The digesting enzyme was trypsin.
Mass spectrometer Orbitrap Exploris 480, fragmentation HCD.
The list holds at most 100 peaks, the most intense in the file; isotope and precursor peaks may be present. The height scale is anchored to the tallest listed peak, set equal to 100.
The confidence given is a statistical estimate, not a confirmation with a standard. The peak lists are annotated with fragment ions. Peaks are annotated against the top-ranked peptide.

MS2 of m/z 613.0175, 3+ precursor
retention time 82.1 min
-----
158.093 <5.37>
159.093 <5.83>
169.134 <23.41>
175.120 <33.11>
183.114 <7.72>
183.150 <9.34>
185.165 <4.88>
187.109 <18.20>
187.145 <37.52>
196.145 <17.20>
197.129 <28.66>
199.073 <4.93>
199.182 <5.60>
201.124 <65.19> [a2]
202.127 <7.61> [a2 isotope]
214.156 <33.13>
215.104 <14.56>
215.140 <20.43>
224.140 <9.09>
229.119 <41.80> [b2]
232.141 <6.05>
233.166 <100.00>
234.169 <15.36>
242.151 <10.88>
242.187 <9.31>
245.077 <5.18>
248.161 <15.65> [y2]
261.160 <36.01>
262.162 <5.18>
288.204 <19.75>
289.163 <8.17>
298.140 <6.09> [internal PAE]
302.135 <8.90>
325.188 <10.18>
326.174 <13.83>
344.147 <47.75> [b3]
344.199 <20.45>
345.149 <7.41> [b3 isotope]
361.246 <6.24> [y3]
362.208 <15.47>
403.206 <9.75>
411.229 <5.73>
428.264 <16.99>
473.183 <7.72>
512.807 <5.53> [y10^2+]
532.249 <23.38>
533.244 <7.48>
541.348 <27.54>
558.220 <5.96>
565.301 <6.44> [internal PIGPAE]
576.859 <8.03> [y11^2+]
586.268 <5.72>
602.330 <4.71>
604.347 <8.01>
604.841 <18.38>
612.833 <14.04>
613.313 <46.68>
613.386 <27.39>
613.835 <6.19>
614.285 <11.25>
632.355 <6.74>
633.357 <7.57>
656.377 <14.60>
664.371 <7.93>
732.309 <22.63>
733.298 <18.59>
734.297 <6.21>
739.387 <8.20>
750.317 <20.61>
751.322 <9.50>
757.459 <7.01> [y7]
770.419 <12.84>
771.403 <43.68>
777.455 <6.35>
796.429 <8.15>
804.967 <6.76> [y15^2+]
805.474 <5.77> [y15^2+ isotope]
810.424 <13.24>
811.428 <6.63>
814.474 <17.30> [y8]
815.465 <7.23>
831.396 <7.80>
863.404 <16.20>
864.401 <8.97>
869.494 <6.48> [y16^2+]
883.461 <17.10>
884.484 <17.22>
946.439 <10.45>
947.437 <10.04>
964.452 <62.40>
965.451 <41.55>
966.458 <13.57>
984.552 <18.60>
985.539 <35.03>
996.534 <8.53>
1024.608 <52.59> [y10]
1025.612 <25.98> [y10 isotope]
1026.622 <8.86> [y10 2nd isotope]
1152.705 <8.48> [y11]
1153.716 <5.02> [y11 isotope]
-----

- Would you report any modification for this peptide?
  None.

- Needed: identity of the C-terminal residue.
  Lysine [K].

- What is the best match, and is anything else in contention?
  VEDVEIKPIGPAEVITK - almost certain, 99%

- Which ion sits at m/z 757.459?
  m/z 757.459 is identified as y7, representing the last 7 residues (PAEVITK), charge 1+.

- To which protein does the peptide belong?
  Uncharacterized protein (A0A8R2ATU7), residues 674 to 690 (not unique: other genes encoding it, 1).

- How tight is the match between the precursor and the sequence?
  The calculated m/z comes out at 613.0154, for an error of +3.4 ppm.